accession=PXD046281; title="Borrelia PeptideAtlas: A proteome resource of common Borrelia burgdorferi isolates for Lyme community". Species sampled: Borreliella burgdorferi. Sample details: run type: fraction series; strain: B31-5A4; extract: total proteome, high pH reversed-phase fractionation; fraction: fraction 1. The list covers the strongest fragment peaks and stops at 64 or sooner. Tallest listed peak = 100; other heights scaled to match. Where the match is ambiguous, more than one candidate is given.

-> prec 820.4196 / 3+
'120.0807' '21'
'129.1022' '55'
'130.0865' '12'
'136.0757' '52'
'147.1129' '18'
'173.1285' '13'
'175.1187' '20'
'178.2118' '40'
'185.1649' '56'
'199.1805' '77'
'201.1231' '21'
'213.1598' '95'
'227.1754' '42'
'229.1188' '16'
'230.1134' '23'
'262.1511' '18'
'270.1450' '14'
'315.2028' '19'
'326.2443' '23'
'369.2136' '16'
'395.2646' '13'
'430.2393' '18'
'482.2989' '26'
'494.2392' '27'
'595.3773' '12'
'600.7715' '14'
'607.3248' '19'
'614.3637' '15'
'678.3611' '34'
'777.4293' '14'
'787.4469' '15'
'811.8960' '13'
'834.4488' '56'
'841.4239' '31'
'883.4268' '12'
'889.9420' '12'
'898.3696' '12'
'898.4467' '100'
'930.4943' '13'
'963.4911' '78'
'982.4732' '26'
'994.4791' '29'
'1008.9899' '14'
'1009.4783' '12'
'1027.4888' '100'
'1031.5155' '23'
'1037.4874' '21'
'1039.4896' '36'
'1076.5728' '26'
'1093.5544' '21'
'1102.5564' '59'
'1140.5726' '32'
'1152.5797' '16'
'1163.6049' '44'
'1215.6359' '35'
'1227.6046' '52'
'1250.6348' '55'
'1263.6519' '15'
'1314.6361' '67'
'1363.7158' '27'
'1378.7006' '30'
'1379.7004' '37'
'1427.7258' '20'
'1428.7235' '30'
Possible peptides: {"[Acetyl]-GNT[Phospho]LRRVLLSSIEGYAITAM[Oxidation]R": "fair, 80%", "[Acetyl]-GNTLRRVLLS[Phospho]SIEGYAITAM[Oxidation]R": "speculative, 20%"}
Measured neutral mass: 2458.237 Da
Annotated peaks for the first candidate: 1027.4888 is y9, 898.4467 is y8, 963.4911 is y9-CH4SO, 1314.6361 is y12, 834.4488 is y8-CH4SO, 1250.6348 is y12-CH4SO, 1227.6046 is y11, 136.0757 is immonium Y, 1163.6049 is y11-CH4SO, 1215.6359 is b10-NH3, 678.3611 is y6, 1140.5726 is y10, 841.4239 is y7, 1428.7235 is y13 isotope, 494.2392 is y4, 1363.7158 is y13-CH4SO, 1076.5728 is y10-CH4SO, 326.2443 is internal-VLL, 1427.7258 is y13, 175.1187 is y1, 607.3248 is y5, 430.2393 is y4-CH4SO, 614.3637 is y6-CH4SO, 777.4293 is y7-CH4SO, 1009.4783 is y9-H2O